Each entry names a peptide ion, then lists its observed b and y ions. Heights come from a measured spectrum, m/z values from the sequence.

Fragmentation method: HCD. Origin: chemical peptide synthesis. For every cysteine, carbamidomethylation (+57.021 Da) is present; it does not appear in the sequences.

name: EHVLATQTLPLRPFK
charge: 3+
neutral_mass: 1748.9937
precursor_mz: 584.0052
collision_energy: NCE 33
mass_to_charge: [147.113, 267.109, 294.181, 326.177, 366.177, 379.240, 390.206, 391.234, 435.782, 440.730, 479.261, 497.272, 547.335, 550.298, 600.859, 636.377, 651.346, 660.419, 692.919, 742.453, 757.472, 779.405, 870.556, 880.452, 971.604, 1099.662]
intensity: [5, 27, 1, 2, 23, 29, 2, 6, 3, 3, 9, 2, 3, 15, 2, 2, 8, 6, 3, 4, 100, 7, 8, 6, 10, 1]
ion: ["y(1)", "b(2)", "y(2)", "b(6)++", "b(3)", "y(6)++", "b(7)++", "y(3)", "y(7)++", "b(8)++", "b(4)", "b(9)++", "y(4)", "b(5)", "y(10)++", "y(11)++", "b(6)", "y(5)", "y(12)++", "y(13)++", "y(6)", "b(7)", "y(7)", "b(8)", "y(8)", "y(9)"]

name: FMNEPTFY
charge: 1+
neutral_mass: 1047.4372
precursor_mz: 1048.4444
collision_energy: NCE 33
mass_to_charge: [182.081, 279.116, 329.150, 393.159, 430.197, 522.202, 527.250, 656.293, 867.371]
intensity: [6, 26, 66, 35, 12, 17, 100, 5, 4]
ion: ["y(1)", "b(2)", "y(2)", "b(3)", "y(3)", "b(4)", "y(4)", "y(5)", "b(7)"]

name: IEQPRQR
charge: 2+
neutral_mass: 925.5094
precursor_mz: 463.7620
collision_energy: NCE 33
mass_to_charge: [175.119, 243.134, 278.669, 303.178, 342.699, 371.193, 407.220, 556.331, 624.346, 684.390, 752.405, 813.433]
intensity: [59, 40, 22, 16, 100, 13, 29, 27, 16, 13, 14, 12]
ion: ["y(1)", "b(2)", "y(4)++", "y(2)", "y(5)++", "b(3)", "y(6)++", "y(4)", "b(5)", "y(5)", "b(6)", "y(6)"]

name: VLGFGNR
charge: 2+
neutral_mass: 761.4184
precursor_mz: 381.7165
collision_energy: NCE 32
mass_to_charge: [175.119, 213.160, 270.181, 346.183, 493.252, 550.273, 663.357]
intensity: [10, 9, 3, 8, 9, 100, 25]
ion: ["y(1)", "b(2)", "b(3)", "y(3)", "y(4)", "y(5)", "y(6)"]

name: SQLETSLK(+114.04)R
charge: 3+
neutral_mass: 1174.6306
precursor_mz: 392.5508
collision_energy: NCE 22
mass_to_charge: [175.119, 209.132, 216.098, 265.674, 309.190, 329.182, 359.714, 417.257, 424.235, 458.225, 480.777, 530.341, 559.272, 617.373, 646.304, 718.421, 847.463]
intensity: [15, 2, 100, 10, 8, 14, 17, 56, 9, 6, 66, 31, 5, 36, 4, 85, 15]
ion: ["y(1)", "y(2)++", "b(2)", "y(3)++", "y(4)++", "b(3)", "y(5)++", "y(2)", "y(6)++", "b(4)", "y(7)++", "y(3)", "b(5)", "y(4)", "b(6)", "y(5)", "y(6)"]

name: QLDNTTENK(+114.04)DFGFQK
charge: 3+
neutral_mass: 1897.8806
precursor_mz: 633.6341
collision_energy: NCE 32
mass_to_charge: [147.113, 240.134, 242.150, 275.171, 357.177, 422.240, 479.261, 492.251, 549.272, 626.330, 637.286, 664.318, 673.315, 714.841, 741.357, 829.376, 916.401, 983.495, 1097.537, 1226.580, 1327.628]
intensity: [33, 13, 8, 27, 5, 17, 66, 8, 7, 84, 9, 13, 6, 12, 100, 5, 6, 16, 26, 15, 9]
ion: ["y(1)", "y(4)++", "b(2)", "y(2)", "b(3)", "y(3)", "y(4)", "y(7)++", "y(8)++", "y(5)", "b(10)++", "y(10)++", "b(6)", "y(11)++", "y(6)", "y(13)++", "b(8)", "y(7)", "y(8)", "y(9)", "y(10)"]

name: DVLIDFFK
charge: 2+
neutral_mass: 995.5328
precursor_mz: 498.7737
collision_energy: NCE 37
mass_to_charge: [147.113, 215.103, 294.181, 328.187, 441.250, 556.277, 669.361, 782.445]
intensity: [46, 79, 83, 7, 54, 100, 36, 50]
ion: ["y(1)", "b(2)", "y(2)", "b(3)", "y(3)", "y(4)", "y(5)", "y(6)"]

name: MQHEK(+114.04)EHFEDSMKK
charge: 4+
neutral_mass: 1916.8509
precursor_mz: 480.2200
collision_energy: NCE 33
mass_to_charge: [147.113, 247.144, 260.106, 275.208, 304.657, 397.165, 406.248, 442.713, 493.280, 511.242, 517.727, 526.208, 553.591, 575.763, 591.261, 596.277, 608.307, 655.783, 696.832, 713.296, 737.350, 756.812, 761.354, 884.418, 886.380]
intensity: [95, 78, 36, 56, 11, 30, 29, 28, 47, 19, 24, 11, 100, 16, 58, 22, 58, 12, 13, 31, 54, 28, 27, 46, 13]
ion: ["y(1)", "y(4)++", "b(2)", "y(2)", "y(5)++", "b(3)", "y(3)", "y(7)++", "y(4)", "y(8)++", "b(7)++", "b(4)", "y(12)+++", "y(9)++", "b(8)++", "y(13)+++", "y(5)", "b(9)++", "y(10)++", "b(10)++", "y(6)", "b(11)++", "y(11)++", "y(7)", "b(13)++"]

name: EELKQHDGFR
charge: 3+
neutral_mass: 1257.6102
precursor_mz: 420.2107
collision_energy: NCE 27
mass_to_charge: [175.119, 259.092, 316.151, 372.177, 379.209, 380.180, 444.228, 494.236, 500.770, 565.291, 631.295, 759.353]
intensity: [13, 13, 40, 20, 100, 7, 87, 93, 80, 13, 27, 20]
ion: ["y(1)", "b(2)", "y(5)++", "b(3)", "y(3)", "y(6)++", "y(7)++", "y(4)", "y(8)++", "y(9)++", "y(5)", "y(6)"]

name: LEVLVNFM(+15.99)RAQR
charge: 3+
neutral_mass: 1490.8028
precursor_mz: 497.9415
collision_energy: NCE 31
mass_to_charge: [175.119, 243.134, 342.202, 374.215, 412.713, 469.735, 519.269, 575.811, 625.345, 689.867]
intensity: [6, 48, 8, 2, 1, 8, 24, 45, 100, 35]
ion: ["y(1)", "b(2)", "b(3)", "y(3)", "y(6)++", "y(7)++", "y(8)++", "y(9)++", "y(10)++", "y(11)++"]